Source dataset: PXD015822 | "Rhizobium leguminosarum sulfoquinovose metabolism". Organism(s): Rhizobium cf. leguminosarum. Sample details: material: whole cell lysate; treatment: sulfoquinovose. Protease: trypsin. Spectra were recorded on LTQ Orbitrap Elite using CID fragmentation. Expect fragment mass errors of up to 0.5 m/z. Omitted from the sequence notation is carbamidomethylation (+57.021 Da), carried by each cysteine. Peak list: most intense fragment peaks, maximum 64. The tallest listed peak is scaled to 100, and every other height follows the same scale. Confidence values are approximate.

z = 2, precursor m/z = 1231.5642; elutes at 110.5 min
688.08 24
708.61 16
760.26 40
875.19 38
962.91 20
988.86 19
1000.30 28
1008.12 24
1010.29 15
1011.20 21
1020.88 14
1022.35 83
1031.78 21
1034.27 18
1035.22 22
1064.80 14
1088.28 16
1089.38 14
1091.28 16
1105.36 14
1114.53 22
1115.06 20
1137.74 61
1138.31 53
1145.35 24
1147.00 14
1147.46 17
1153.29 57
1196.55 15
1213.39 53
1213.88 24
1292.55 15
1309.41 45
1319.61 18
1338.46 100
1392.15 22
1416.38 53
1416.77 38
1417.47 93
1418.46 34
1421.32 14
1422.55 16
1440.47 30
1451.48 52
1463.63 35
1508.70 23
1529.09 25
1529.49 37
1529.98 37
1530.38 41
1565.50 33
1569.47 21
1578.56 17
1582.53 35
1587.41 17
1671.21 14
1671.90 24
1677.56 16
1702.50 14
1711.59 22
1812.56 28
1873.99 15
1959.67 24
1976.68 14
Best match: VNADSYTEMLNAMFDSGLEVQK (prob. 0.99)
PTMs: none; Molecular formula: C105H164N26O38S2; Backbone bonds with an ion: 11 of 21; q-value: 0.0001
Marked peaks: [(760.26, "y7"), (875.19, "y8"), (1022.35, "y9"), (1153.29, "y10"), (1338.46, "y12"), (1451.48, "y13"), (1582.53, "y14"), (1711.59, "y15"), (1812.56, "y16"), (1031.78, "y18^2"), (1011.20, "b9"), (1309.41, "b12"), (1440.47, "b13"), (1587.41, "b14"), (1702.50, "b15"), (1959.67, "b18"), (1569.47, "b14-H2O")]